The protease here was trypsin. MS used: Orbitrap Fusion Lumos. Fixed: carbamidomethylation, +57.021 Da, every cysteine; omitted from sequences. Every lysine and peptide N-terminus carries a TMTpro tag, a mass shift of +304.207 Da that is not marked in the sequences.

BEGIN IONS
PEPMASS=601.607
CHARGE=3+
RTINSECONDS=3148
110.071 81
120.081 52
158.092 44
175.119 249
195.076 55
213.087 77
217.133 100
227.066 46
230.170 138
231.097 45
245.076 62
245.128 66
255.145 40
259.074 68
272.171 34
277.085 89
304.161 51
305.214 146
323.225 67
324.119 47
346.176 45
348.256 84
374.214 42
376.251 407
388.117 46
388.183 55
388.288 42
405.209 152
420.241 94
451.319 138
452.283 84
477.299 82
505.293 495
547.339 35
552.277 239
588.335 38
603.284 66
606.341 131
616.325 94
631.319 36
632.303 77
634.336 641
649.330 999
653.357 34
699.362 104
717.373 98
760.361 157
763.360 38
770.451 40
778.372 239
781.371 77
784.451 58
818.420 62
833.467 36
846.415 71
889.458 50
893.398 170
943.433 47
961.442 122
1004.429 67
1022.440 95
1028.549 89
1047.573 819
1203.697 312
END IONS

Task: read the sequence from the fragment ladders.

For precursor m/z 601.607 and charge 3+: neutral mass 1801.799 Da.

Here is the y series, read from the C-terminus and starting from water plus a proton (19.018):
y1 175.119: +156.101 = R
y2 304.161: +129.042 = E
y3 405.209: +101.048 = T
y4 552.277: +147.068 = F
y5 649.330: +97.053 = P
y6 778.372: +129.042 = E
y7 893.398: +115.026 = D
y8 1022.440: +129.042 = E
What remains between the final y ion and the whole peptide (MH+)? 780.37 = unidentified residues

b-ion ladder, read starting at the N-terminus, from a single proton (1.007):
b1 376.251: +375.244 = A with the terminal +304.21
b2 505.293: +129.042 = E
b3 634.336: +129.043 = E
b4 781.371: +147.035 = M(+15.99)

The peptide matched here is AEEM[Oxidation]EDEPFTER; its mass is calculated as 1801.800 Da.

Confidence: 99%
Peak identities: 175.12 (y1) | 304.16 (y2) | 405.21 (y3) | 552.28 (y4) | 649.33 (y5) | 778.37 (y6) | 893.40 (y7) | 1022.44 (y8) | 376.25 (b1) | 505.29 (b2) | 634.34 (b3) | 781.37 (b4) | 158.09 (y1-17) | 388.18 (y3-17) | 631.32 (y5-18) | 632.30 (y5-17) | 760.36 (y6-18) | 1004.43 (y8-18) | 616.33 (b3-18) | 717.37 (b4-64) | 763.36 (b4-18) | 846.42 (b5-64) | 961.44 (b6-64) | 348.26 (a1) | 477.30 (a2) | 606.34 (a3) | 213.09 (int(TE-18)) | 217.13 (int(PF-28)) | 227.07 (int(ED-18)) | 231.10 (int(TE)) | 245.08 (int(ED)) | 245.13 (int(PF)) | 259.07 (int(EM[Oxidation]-18)) | 277.09 (int(EM[Oxidation])) | 346.18 (int(PFT)) | 120.08 (F immonium) | 305.21 (tag ion)